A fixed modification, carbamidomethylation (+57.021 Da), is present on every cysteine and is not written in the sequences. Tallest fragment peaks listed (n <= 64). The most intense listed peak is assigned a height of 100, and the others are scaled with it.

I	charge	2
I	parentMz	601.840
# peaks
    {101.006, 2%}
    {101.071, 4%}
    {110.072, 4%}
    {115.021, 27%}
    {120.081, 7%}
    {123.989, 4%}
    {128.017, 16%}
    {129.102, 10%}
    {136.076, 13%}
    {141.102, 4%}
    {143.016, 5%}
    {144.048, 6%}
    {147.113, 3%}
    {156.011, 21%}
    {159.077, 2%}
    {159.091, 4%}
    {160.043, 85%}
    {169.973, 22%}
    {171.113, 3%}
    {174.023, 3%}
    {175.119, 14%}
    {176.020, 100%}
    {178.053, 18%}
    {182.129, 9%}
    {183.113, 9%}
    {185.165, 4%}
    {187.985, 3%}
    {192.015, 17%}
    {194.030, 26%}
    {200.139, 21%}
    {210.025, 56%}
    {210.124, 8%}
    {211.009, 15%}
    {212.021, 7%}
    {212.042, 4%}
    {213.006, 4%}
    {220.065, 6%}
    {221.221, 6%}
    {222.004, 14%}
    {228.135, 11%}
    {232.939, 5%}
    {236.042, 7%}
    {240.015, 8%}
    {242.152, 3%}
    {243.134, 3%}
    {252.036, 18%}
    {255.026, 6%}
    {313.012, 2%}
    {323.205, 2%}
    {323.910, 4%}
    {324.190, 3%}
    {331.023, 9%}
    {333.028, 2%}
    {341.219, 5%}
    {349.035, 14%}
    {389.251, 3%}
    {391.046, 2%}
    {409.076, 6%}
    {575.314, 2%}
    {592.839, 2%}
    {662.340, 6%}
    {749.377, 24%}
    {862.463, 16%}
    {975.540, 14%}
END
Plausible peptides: {"QVILSSADTLR": "near certain"}
Mods: none; Monoisotopic mass: 1201.6667 Da; Bond coverage: 7 of 10; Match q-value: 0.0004; Neutral mass: 1201.665 Da
Peak annotations: [(175.119, "y(1) +R"), (389.251, "y(3) +TL"), (575.314, "y(5) +AD"), (662.340, "y(6) +S"), (749.377, "y(7) +S"), (862.463, "y(8) +L"), (975.540, "y(9) +I"), (228.135, "b(2) +QV"), (341.219, "b(3) +I"), (210.124, "b(2)-H2O"), (323.205, "b(3)-H2O"), (324.190, "b(3)-NH3"), (101.071, "a(1)"), (200.139, "a(2)"), (592.839, "p-H2O²⁺")]

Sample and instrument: Digestion: trypsin. Acquisition was done on Orbitrap Fusion. The software merged each recognised isotope cluster into one peak at charge 1.